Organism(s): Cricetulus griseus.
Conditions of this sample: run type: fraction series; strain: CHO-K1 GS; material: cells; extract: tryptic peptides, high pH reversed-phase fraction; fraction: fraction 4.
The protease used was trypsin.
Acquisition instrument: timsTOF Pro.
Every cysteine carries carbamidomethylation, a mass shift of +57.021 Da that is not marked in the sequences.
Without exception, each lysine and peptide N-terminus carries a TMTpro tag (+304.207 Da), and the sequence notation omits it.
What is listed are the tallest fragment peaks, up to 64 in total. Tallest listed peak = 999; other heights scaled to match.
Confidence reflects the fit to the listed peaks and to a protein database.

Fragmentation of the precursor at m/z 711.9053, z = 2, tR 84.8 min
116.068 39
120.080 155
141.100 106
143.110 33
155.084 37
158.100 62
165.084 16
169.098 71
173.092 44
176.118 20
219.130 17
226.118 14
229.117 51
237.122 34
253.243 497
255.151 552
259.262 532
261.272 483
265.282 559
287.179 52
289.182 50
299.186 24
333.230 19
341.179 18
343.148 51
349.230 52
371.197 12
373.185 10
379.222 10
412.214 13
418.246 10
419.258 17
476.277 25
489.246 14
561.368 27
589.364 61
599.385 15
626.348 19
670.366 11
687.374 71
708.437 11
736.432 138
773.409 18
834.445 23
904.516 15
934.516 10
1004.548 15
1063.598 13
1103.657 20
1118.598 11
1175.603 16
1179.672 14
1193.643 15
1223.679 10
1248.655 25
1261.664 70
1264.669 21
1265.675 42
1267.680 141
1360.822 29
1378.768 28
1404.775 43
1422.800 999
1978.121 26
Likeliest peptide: NGIFPATAATR, probability 0.90
Molecular formula: C57[13C]7H104N16[15N]2O18 | Precursor mass error: +0.6 ppm | Explained intensity: 28% | Backbone bonds with an ion: 6 of 10 | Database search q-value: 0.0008 | Neutral mass: 1421.796 Da | Residues the ladder does not order: P5-A6, A8-R11
Peak annotations:
* 418.246 = y4
* 687.374 = y7
* 834.445 = y8
* 1004.548 = y10
* 419.258 = b1
* 476.277 = b2
* 589.364 = b3
* 736.432 = b4
* 904.516 = b6
* 561.368 = a3
* 708.437 = a4
* 1422.800 = precursor
* 120.080 = immonium F